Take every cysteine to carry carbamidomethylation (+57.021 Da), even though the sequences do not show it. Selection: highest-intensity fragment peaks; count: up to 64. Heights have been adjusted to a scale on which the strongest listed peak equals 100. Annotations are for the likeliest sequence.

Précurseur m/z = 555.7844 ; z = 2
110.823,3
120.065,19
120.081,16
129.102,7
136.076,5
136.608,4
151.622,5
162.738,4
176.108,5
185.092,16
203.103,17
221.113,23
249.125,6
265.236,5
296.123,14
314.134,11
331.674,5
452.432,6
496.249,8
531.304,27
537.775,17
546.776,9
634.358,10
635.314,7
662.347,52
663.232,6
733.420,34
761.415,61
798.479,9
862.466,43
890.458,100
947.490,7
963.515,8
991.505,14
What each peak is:
* 120.065 = y1
* 221.113 = y2
* 531.304 = b4
* 662.347 = b5
* 331.674 = b5++
* 761.415 = b6
* 890.458 = b7
* 991.505 = b8
* 496.249 = b8++
* 203.103 = y2-H2O
* 733.420 = a6
* 862.466 = a7
* 963.515 = a8
* 546.776 = prec-H2O++
* 120.081 = imm F
Peptide candidates:
- RLFNMVETT: near certain, 99%
Modified residues: none; Theoretical neutral mass: 1109.5539 Da; Precursor mass error: +0.3 ppm; Bonds covered: 5 of 8; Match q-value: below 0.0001; Protein: Phage tail sheath protein (FEAC_28460, A0A0D8FR14); Organism: Ferrimicrobium acidiphilum; Cleavage: one end was not made by the enzyme

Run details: Sampled organism(s): Ferrimicrobium acidiphilum DSM 19497. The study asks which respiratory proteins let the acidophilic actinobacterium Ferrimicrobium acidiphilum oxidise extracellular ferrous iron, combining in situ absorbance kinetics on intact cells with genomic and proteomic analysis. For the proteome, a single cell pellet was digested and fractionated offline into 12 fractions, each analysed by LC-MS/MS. Cells lysed in 1% SDS with sonication, reduced with TCEP, alkylated with iodoacetamide, chloroform-methanol precipitated, trypsin digested, SepPak cleaned, basic reverse phase fractionated into 12 fractions; nano C18 LC on Orbitrap Fusion, DDA HCD. Sample conditions: strain: DSM 19497; material: cells. Cleaved with trypsin. Spectra were recorded on Orbitrap Fusion using HCD fragmentation.